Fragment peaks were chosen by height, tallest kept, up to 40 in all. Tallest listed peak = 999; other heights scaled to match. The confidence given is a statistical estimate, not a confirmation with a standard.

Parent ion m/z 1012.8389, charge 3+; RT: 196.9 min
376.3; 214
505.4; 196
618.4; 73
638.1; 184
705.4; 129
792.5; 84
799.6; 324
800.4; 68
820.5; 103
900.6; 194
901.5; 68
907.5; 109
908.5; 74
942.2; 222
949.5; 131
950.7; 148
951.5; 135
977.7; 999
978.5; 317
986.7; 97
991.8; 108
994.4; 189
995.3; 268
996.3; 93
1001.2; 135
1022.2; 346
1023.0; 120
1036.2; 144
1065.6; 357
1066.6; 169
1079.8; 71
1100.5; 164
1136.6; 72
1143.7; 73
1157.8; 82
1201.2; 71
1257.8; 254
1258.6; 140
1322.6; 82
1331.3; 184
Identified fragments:
y1+ +K[TMT6plex] 376.3
y2+ +E 505.4
y3+ +L 618.4
y4+ +S 705.4
y5+ +S[Formyl] 820.5
y6+ +S 907.5
y8+ +AS 1065.6
b6+ 949.5
b11++ 799.6
b13++ +MA 900.6
b15++ +TA 986.7
b16++ +A 1022.2
b22++ 1331.3
b14-H2O++ 942.2
b15-H2O++ 977.7
b19-H2O++ 1157.8
b20-H2O++ 1201.2
b21-H2O++ 1257.8
y6+ iso1 908.5
y8+ iso1 1066.6
Top candidate: [TMT6plex]-LC[Carbamidomethyl]YVALDFEQEMATAASSS[Formyl]SLEK[TMT6plex]
Reliability: tentative
Next best: [TMT6plex]-LC[Carbamidomethyl]YVALDFEQEMATAASS[Formyl]SSLEK[TMT6plex] [doubtful]; [TMT6plex]-LC[Carbamidomethyl]YVALDFEQEMATAASSSS[Formyl]LEK[TMT6plex] [doubtful]; [TMT6plex]-LC[Carbamidomethyl]YVALDFEQEMATAAS[Formyl]SSSLEK[TMT6plex] [doubtful]
Too few site-determining ions to place the modification firmly.
Neutral mass: 3035.495 Da

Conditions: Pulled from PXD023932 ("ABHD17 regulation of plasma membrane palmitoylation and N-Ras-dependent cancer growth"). Sample organism: Homo sapiens. Recorded for this sample: strain: OCI-AML3; material: cells. For digestion, trypsin was used. Frag. method: CID. Low-resolution MS/MS; allow 0.5 m/z on fragment masses.